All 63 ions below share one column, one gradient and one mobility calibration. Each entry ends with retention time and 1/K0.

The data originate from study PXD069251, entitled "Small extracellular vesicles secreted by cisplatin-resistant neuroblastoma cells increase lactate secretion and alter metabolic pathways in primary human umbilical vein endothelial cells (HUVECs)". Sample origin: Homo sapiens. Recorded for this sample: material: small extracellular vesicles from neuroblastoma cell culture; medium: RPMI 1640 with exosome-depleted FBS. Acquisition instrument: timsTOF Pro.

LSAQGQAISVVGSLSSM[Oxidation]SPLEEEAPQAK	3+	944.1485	43.1	1.028
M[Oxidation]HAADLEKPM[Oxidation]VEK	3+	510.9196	10.4	0.844
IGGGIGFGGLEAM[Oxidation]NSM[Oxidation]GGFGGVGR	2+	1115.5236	39.7	1.194
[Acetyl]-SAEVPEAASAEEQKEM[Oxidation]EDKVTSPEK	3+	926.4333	22.8	1.091
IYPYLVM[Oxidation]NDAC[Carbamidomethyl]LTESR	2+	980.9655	35.8	1.149
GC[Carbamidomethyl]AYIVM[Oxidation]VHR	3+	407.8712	17.1	0.726
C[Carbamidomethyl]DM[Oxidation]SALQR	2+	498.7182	9.9	0.817
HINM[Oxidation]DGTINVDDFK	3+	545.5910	25.2	0.844
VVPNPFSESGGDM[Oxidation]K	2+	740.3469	26.4	0.982
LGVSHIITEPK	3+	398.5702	20.7	0.744
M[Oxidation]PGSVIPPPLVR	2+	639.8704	32.2	0.904
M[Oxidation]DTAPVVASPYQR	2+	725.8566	20.8	0.967
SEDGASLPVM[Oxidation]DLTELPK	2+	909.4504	40.6	1.084
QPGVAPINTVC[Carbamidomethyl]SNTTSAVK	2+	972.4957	25.5	1.123
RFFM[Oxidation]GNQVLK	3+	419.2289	20.2	0.727
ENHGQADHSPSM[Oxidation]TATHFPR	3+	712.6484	10.2	0.947
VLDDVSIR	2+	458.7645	22.9	0.795
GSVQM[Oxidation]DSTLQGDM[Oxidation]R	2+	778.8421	12.2	0.992
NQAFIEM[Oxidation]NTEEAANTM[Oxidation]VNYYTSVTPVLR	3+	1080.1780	43.2	1.078
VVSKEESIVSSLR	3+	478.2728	22.5	0.775
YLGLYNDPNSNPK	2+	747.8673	25.4	1.023
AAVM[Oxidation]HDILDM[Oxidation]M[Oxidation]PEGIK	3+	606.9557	24.1	0.798
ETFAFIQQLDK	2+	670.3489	41.3	0.948
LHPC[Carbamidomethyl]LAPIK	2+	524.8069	18.7	0.855
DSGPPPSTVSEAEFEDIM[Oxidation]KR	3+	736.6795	29.6	0.947
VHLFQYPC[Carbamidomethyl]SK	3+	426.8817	22.9	0.710
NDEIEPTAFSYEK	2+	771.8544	28.7	1.003
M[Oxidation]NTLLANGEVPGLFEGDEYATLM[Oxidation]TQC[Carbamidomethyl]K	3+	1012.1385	47.7	1.124
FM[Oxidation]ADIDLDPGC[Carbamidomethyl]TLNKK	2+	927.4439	31.3	1.115
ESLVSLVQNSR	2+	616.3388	32.3	0.925
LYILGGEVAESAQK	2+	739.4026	33.2	1.024
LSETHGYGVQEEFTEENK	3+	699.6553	22.0	0.861
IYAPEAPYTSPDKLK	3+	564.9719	25.1	0.897
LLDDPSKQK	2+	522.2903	12.1	0.874
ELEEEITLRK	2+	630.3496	21.1	0.927
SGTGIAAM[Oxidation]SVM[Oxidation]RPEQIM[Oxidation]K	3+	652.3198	17.6	0.909
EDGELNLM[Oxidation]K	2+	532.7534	16.8	0.844
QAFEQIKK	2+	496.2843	10.4	0.833
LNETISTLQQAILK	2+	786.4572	42.4	1.077
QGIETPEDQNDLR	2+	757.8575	19.8	0.992
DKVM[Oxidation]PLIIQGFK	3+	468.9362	33.1	0.782
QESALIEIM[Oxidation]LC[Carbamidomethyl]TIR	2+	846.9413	43.6	1.067
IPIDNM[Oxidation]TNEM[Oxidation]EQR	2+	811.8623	14.5	1.019
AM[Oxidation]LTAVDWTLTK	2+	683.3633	37.0	0.948
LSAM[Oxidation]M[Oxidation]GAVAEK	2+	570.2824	11.3	0.871
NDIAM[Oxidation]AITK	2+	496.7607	18.1	0.818
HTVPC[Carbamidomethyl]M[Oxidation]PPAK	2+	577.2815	9.4	0.885
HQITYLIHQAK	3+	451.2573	15.0	0.776
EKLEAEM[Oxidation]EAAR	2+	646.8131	9.9	0.931
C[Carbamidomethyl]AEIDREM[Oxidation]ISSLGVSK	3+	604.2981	23.8	0.837
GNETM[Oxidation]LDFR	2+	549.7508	20.9	0.837
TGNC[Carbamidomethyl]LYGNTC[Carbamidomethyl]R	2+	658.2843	12.9	0.931
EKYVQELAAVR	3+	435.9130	22.2	0.733
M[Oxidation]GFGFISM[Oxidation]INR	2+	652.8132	36.6	0.927
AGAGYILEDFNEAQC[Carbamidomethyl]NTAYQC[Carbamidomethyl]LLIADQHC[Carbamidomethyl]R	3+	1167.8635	46.5	1.091
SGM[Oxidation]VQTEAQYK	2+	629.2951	10.6	0.925
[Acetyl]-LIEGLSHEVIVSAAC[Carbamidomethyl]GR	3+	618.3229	42.2	0.896
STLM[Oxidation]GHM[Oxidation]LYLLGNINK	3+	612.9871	32.9	0.838
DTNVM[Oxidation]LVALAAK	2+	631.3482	32.7	0.946
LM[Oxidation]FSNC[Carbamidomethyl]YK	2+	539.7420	19.3	0.845
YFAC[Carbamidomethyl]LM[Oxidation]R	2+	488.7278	21.7	0.822
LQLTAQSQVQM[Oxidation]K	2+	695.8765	18.0	0.983
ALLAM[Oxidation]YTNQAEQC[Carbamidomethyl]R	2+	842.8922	25.0	1.044